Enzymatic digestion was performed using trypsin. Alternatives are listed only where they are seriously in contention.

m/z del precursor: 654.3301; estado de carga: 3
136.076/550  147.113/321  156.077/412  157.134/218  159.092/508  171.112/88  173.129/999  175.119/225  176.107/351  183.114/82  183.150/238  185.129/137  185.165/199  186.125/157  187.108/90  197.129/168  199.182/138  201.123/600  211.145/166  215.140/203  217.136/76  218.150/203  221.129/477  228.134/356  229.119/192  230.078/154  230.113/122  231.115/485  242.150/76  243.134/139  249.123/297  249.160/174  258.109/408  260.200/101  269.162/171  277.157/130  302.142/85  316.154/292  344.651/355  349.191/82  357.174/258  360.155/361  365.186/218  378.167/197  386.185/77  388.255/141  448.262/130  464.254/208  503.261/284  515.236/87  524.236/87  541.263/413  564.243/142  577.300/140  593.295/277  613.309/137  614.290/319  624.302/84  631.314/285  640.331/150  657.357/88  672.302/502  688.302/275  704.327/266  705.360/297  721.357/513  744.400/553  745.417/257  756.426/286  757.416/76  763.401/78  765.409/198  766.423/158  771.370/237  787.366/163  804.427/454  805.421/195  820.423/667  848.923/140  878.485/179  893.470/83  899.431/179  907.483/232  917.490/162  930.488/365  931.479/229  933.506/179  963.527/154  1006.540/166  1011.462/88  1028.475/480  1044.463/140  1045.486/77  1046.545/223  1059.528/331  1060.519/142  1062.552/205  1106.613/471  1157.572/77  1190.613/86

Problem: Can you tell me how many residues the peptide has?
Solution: Its length is 17 residues.

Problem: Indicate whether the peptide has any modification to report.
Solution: Yes. What should be reported: oxidation on M15.

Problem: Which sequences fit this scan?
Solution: PISENMVQEIVQEVM(+15.99)AK - very strong

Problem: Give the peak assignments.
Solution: 147.113 (y(1) +K); 218.150 (y(2) +A); 365.186 (y(3) +M(+15.99)); 464.254 (y(4) +V); 593.295 (y(5) +E); 721.357 (y(6) +Q); 820.423 (y(7) +V); 933.506 (y(8) +I); 1062.552 (y(9) +E); 1190.613 (y(10) +Q); 211.145 (b(2) +PI); 541.263 (b(5) +SEN); 672.302 (b(6) +M); 771.370 (b(7) +V); 899.431 (b(8) +Q); 1028.475 (b(9) +E); 201.123 (y(2)-NH3); 657.357 (y(6)-CH4SO); 704.327 (y(6)-NH3); 756.426 (y(7)-CH4SO); 524.236 (b(5)-NH3); 183.150 (a(2))
Likely co-fragmented peptide: FTEWIQSFLH, 2+, precursor 654.33. Ions: 156.077 (y(1)); 249.123 (b(2)); 269.162 (y(2)); 378.167 (b(3)); 503.261 (y(4)); 564.243 (b(4)); 744.400 (y(6)); 930.488 (y(7)); 1059.528 (y(8))